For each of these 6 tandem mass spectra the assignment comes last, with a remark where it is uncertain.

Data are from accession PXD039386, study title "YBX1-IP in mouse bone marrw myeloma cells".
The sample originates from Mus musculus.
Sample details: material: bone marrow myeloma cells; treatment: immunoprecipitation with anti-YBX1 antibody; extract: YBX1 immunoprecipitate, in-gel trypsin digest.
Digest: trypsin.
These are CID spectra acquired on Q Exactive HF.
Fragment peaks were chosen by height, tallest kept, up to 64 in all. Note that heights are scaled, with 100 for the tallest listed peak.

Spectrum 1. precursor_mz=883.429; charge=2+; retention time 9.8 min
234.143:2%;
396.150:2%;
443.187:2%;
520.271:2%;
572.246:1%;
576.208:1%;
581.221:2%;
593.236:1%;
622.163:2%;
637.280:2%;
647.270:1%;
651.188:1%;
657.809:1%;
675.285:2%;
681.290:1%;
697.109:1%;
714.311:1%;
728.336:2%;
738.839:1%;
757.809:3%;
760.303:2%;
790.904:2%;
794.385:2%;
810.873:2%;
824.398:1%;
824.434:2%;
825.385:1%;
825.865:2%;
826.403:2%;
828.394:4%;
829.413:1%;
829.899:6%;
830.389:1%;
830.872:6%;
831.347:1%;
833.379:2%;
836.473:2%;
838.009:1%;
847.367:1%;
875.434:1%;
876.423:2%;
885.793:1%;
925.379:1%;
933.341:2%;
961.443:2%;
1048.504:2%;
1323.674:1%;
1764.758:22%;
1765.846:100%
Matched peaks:
mz,ion
1048.504,y9
1323.674,y11
826.403,y14(2+)
443.187,b4
833.379,b7
961.443,b8
572.246,b5-18
657.809,b11-18(2+)
1765.846,precursor
Leading candidate: NAEQFKDQADK(+57.02)ASTR [speculative, 25%]; NAEQFKDQAD(+57.02)KASTR [speculative, 10%]

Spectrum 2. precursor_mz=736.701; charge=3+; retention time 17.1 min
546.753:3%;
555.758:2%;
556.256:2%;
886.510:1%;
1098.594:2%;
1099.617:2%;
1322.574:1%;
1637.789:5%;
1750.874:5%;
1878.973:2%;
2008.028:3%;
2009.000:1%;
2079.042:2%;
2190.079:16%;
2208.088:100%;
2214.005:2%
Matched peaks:
mz,ion
886.510,y8
1098.594,y10
1637.789,y14
1750.874,y15
1878.973,y16
2008.028,y17
2079.042,y18
555.758,b9(2+)
1322.574,b11
546.753,b9-18(2+)
2208.088,precursor
556.256,b9(2+) 13C
Leading candidate: EAEKLESEH(+57.02)PDQAQAILSR [speculative, 25%]; EAEKLE(+57.02)SEHPDQAQAILSR [speculative, 10%]; EAEKLESE(+57.02)HPDQAQAILSR [speculative, 5%]

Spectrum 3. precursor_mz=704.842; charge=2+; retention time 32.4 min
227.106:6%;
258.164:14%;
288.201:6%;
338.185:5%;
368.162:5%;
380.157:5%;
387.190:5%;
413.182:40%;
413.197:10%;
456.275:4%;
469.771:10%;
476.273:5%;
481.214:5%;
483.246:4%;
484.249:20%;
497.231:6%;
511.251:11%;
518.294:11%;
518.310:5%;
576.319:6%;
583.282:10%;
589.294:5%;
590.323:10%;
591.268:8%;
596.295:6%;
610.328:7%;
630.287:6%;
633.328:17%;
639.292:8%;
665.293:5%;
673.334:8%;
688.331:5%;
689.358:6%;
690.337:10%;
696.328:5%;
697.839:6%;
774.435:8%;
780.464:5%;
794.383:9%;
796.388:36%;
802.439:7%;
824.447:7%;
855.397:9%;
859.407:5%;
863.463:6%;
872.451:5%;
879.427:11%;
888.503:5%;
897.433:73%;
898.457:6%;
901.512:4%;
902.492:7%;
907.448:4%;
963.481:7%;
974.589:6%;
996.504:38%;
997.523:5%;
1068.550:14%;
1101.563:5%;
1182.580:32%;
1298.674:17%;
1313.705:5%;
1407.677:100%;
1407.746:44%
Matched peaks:
mz,ion
288.201,y2
518.294,y4
633.328,y5
796.388,y6
897.433,y7
996.504,y8
1182.580,y9
227.106,b2
413.182,b3
879.427,y7-18
583.282,y9-17(2+)
696.328,precursor-17(2+)
Leading candidate: PEWVTYDTEIR [firm, 99%]
Bonds covered: 7 of 10
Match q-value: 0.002
Species: Mus musculus
Termini: one end was not made by the enzyme

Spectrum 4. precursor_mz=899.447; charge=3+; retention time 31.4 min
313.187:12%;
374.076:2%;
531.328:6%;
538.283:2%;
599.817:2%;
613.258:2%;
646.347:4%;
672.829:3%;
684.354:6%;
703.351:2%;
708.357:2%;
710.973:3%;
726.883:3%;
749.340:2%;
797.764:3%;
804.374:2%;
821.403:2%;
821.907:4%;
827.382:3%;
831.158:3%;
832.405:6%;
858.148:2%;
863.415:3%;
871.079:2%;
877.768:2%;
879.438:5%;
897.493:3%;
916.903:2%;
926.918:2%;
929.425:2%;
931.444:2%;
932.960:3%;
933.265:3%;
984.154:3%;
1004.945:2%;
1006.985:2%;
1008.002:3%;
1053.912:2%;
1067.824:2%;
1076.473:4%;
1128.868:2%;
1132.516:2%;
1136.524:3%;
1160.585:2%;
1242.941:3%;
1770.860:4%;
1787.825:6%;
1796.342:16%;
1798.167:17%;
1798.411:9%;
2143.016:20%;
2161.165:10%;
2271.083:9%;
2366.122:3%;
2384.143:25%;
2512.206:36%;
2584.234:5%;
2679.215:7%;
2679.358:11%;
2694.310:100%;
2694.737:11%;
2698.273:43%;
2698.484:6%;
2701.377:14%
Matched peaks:
mz,ion
531.328,y4
599.817,y10(2+)
821.403,y14(2+)
1770.860,y15
1006.985,y17(2+)
2271.083,y19
2384.143,y20
2512.206,y21
313.187,b3
684.354,b6
2366.122,y20-18
538.283,b5-17
821.907,y14(2+) 13C
Leading candidate: IAQLEEELEEEQGNTELIN(-17.03)DRLK [speculative, 15%]; IAQLEEELEEEQGN(-17.03)TELINDRLK [speculative, 15%]

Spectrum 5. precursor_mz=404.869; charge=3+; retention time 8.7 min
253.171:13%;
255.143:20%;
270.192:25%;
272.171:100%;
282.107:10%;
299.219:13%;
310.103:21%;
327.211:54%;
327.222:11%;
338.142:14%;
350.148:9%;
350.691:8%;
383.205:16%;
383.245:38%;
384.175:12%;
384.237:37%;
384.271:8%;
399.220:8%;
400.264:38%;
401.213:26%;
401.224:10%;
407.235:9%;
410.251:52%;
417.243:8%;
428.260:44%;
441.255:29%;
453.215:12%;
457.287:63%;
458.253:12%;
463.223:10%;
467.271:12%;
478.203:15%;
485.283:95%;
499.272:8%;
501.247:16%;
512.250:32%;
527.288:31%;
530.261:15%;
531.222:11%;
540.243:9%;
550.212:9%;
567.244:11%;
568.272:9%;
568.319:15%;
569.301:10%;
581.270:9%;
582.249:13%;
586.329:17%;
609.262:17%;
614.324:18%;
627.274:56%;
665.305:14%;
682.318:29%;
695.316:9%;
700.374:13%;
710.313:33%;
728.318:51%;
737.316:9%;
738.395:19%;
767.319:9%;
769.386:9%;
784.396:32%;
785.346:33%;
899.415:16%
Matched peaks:
mz,ion
272.171,y2
401.213,y3
530.261,y4
728.318,y6
785.346,y7
270.192,b2
327.211,b3
428.260,b4
485.283,b5
614.324,b6
255.143,y2-17
383.205,y3-18
581.270,y5-18
582.249,y5-17
710.313,y6-18
410.251,b4-18
467.271,b5-18
299.219,a3
400.264,a4
457.287,a5
586.329,a6
Leading candidate: RLGTGES(-18.01)EEPR [fair, 75%]; RLGTGESE(-18.01)EPR [speculative, 15%]
Species: Mus musculus

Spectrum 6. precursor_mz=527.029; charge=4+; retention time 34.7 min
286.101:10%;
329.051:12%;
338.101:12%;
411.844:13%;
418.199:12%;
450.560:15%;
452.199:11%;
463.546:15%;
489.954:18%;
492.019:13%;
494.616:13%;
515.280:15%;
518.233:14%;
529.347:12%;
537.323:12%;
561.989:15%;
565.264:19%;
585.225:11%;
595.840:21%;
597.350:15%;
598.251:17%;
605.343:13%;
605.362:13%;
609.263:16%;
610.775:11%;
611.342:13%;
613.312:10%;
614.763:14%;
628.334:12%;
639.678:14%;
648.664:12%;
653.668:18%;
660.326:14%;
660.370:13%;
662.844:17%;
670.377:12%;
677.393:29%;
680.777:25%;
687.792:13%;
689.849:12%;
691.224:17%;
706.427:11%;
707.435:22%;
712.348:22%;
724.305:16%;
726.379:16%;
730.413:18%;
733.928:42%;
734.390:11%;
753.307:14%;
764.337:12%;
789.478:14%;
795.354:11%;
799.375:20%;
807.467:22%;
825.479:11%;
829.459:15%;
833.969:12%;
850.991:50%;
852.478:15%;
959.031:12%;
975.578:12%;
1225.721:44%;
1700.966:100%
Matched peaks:
mz,ion
789.478,y6
975.578,y8
1225.721,y10
677.393,y11(2+)
733.928,y12(2+)
807.467,y13(2+)
1700.966,y14
850.991,y14(2+)
959.031,y16(2+)
639.678,y16(3+)
653.668,b17(3+)
Leading candidate: STSESFIQHIVSLVH(+57.02)HVK [speculative, 35%]; STSESFIQHIVSLVHH(+57.02)VK [speculative, 35%]